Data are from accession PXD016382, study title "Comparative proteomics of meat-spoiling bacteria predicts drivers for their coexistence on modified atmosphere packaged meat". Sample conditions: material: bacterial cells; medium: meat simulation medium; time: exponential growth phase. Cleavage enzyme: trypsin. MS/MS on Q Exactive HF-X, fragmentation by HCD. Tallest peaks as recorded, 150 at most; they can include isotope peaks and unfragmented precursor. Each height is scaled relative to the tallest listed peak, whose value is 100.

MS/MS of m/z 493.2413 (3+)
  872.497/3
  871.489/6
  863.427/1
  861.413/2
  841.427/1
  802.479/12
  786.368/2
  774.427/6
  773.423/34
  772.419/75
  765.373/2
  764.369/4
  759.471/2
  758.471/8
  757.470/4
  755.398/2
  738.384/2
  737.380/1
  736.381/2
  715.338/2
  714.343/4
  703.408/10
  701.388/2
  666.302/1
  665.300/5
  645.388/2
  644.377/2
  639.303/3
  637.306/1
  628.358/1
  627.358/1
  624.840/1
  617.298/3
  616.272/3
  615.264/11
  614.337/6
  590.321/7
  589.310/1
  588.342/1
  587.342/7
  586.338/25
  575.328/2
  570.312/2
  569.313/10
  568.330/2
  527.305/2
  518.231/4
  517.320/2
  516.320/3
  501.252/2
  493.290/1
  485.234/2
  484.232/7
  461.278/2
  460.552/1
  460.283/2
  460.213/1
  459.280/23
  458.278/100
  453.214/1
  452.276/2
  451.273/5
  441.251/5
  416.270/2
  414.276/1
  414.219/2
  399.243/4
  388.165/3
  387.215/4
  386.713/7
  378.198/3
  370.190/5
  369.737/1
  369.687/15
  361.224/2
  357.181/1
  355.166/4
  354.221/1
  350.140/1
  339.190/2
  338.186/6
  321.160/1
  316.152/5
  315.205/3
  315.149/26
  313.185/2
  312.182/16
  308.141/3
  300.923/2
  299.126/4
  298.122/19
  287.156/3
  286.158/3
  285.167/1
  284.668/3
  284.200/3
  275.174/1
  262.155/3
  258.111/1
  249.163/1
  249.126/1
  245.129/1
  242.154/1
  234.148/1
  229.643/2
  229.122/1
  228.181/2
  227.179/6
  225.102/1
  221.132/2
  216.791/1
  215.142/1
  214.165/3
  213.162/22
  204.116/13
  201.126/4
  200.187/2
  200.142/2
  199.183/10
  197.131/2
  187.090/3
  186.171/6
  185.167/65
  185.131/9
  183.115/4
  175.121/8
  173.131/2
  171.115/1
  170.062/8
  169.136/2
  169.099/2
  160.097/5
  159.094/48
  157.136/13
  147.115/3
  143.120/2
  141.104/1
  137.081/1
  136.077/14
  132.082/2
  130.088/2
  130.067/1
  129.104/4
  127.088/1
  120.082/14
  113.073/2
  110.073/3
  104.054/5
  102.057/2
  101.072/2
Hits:
1. VPAGEYFVMGDHR: 0.90
Theoretical neutral mass: 1476.6820 Da
Explained intensity: 10%
Bonds covered: 7 of 12
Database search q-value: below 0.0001
Order not fixed by the main ion series: V1-P2, A3-Y6, G10-D11
Assigned peaks: 175.121 [y1], 312.182 [y2], 484.232 [y4], 308.141 [y5^2], 714.343 [y6], 861.413 [y7], 197.131 [b2], 617.298 [b6], 764.369 [b7], 169.136 [a2], 102.057 [immonium E], 104.054 [immonium M], 110.073 [immonium H], 120.082 [immonium F], 136.077 [immonium Y], 137.081 [immonium Y iso1], 313.185 [y2 iso1], 485.234 [y4 iso1], 765.373 [b7 iso1]